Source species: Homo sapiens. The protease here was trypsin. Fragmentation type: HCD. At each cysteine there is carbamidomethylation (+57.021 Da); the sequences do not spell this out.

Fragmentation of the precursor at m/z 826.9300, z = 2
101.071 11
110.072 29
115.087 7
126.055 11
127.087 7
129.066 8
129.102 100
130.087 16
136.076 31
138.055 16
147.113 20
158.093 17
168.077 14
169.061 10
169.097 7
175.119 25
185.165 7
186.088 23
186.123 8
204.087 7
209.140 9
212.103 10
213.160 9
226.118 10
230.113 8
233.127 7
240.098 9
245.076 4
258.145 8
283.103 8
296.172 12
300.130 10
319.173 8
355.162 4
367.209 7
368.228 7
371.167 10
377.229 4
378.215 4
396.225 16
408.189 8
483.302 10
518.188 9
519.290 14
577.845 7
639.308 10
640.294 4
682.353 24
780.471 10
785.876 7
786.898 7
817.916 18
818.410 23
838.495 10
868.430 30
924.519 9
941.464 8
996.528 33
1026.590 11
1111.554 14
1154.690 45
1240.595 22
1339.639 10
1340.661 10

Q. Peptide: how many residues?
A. Its length is 14 residues.

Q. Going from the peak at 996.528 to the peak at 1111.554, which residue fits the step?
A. Difference 115.026, in line with aspartate (D) (residue mass 115.027).

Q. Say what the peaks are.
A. 101.071 a1; 136.076 Imm-Y; 158.093 a2; 168.077 b2-H2O; 169.061 b2-NH3; 175.119 y1; 186.088 b2; 186.123 internal GK; 245.076 internal ED; 258.145 internal LSG; 296.172 b3-H2O; 319.173 y3; 396.225 b4-NH3; 519.290 y5; 639.308 b6-H2O; 640.294 b6-NH3; 682.353 y6; 817.916 prec-H2O++; 818.410 prec-NH3++; 868.430 y7; 996.528 y8; 1111.554 y9; 1240.595 y10

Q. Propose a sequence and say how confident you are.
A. QGKVEDKWYSLSGR (prob. 0.90)

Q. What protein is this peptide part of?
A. Toll-interacting protein (TOLLIP, Q9H0E2), residues 144 to 157.